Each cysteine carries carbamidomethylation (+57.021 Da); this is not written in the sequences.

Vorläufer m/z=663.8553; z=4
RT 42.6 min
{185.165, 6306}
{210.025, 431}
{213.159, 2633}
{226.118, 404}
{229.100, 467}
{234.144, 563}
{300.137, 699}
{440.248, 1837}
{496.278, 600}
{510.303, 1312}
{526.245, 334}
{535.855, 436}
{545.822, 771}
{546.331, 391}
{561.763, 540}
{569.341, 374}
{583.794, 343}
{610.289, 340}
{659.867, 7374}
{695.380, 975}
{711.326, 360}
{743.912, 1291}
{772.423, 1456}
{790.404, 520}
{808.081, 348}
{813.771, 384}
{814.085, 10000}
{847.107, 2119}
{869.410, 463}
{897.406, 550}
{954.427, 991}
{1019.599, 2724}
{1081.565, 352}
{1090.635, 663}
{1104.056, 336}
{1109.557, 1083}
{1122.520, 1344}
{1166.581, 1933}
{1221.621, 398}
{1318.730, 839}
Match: IVAERPGTN[Ammonia-loss]STGPAPMAPPRAPGPLSK (confidence 35%)
Observed mass: 2651.392 Da
Ion assignments:
- 185.165: a2
- 213.159: b2
- 226.118: int GPA
- 229.100: int PM
- 234.144: y2
- 300.137: int APM
- 440.248: y13+++
- 496.278: y15+++
- 510.303: y10++
- 545.822: y11++
- 569.341: b5
- 583.794: b12++
- 659.867: y13++
- 695.380: y14++
- 743.912: y15++
- 772.423: y16++
- 790.404: y24+++
- 814.085: y25+++
- 847.107: y26+++
- 1019.599: y10
- 1081.565: a11
- 1090.635: y11
- 1109.557: b11
- 1166.581: b12
- 1318.730: y13

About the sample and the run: The sample was obtained from Homo sapiens. Sample details: strain: HEK293T; material: cells; genotype: FLAG-KAP1 overexpression. The proteins underwent trypsin digestion. Instrument: Q Exactive; fragmentation: HCD.